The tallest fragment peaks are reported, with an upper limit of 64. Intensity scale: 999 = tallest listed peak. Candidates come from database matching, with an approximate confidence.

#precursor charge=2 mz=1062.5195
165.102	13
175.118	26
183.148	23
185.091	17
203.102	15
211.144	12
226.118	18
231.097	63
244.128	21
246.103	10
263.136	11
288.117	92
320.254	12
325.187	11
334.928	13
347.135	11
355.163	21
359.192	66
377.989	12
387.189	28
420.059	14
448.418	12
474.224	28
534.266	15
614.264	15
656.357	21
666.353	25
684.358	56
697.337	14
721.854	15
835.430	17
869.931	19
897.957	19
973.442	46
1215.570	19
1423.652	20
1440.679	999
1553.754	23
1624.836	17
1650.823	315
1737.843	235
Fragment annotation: 175.118 -> y1 +R, 534.266 -> y4 +LMD, 697.337 -> y5 +Y, 973.442 -> y7 +FE, 1215.570 -> y9 +EI, 1440.679 -> y11 +PQ, 1553.754 -> y12 +I, 1650.823 -> y13 +P, 1737.843 -> y14 +S, 231.097 -> b2 +TE, 288.117 -> b3 +G, 387.189 -> b4 +V, 474.224 -> b5 +S, 684.358 -> b7 +PI, 1423.652 -> y11-NH3, 666.353 -> b7-H2O, 203.102 -> a2, 359.192 -> a4, 656.357 -> a7, 183.148 -> internal PI-CO, 185.091 -> internal SP, 211.144 -> internal PI, 226.118 -> internal PQ, 244.128 -> internal GVS, 355.163 -> internal PQE
First choice: TEGVSPIPQEIFEYLMDR [confident]
Mods: none | Precursor error: -0.0 ppm | Matched intensity: 91% | Protein's organism: Homo sapiens

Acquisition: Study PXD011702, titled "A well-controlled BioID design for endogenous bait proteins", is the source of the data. Source organism: Homo sapiens. Conditions of this sample: strain: HCT116; material: cells; treatment: doxorubicin and biotin; dose: doxorubicin 1 µM; biotin 50 µM; time: 24 h; medium: McCoy's 5A with dialyzed FBS; extract: streptavidin enrichment of biotinylated proteins. The enzyme used for digestion was trypsin. MS/MS acquired on Q Exactive. The software merged each recognised isotope cluster into one peak at charge 1.